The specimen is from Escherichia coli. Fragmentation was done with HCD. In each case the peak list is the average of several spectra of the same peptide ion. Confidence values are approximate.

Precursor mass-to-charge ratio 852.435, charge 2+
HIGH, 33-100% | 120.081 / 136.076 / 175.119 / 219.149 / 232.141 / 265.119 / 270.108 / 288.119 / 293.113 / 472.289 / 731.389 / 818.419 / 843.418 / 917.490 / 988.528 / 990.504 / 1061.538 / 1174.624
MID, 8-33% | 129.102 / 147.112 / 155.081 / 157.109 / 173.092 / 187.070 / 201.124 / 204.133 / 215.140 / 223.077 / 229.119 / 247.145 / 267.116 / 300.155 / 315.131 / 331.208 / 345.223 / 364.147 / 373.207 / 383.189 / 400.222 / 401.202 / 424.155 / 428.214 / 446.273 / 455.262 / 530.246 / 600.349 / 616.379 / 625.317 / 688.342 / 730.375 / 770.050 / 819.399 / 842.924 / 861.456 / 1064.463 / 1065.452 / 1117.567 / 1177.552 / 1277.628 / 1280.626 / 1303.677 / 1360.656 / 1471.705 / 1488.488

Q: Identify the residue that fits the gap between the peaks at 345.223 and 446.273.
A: gap=101.050; residue=threonine (T); residue mass=101.048

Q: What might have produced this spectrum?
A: {"ATDIQ(deam)LAENMGITGLR": "99%"}

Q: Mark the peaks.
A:
* 155.081 = b2-H2O
* 157.109 = y1-H2O
* 173.092 = b2
* 175.119 = y1
* 270.108 = b3-H2O
* 288.119 = b3
* 315.131 = int(AEN)
* 345.223 = y3
* 373.207 = a4
* 383.189 = b4-H2O
* 401.202 = b4
* 428.214 = int(LAEN)
* 446.273 = y4
* 530.246 = b5
* 616.379 = y6
* 625.317 = b6-H2O
* 843.418 = b8
* 861.456 = y8
* 990.504 = y9
* 1061.538 = y10
* 1174.624 = y11
* 1303.677 = y12

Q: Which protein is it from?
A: Histidine biosynthesis bifunctional protein HisB (hisB, P06987), residues 132 to 147.

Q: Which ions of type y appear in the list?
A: y1, y3, y4, y6, y8, y9, y10, y11 and y12.